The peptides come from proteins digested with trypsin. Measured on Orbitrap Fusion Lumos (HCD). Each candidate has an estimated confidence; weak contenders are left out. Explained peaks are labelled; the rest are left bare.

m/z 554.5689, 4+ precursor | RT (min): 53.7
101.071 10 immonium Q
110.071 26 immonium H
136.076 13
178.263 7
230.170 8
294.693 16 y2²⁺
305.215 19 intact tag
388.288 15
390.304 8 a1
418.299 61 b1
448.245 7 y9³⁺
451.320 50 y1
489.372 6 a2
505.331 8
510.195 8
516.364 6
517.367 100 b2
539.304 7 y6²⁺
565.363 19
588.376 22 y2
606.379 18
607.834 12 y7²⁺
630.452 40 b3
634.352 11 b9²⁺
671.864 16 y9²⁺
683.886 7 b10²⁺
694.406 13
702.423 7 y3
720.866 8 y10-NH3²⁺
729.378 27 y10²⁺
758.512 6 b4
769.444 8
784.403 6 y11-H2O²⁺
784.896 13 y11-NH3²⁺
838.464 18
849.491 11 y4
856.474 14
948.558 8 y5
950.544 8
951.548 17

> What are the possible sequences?
[+304.2071]-LVLQN[+0.9840]GAHEVFNHK[+304.2071] - near certain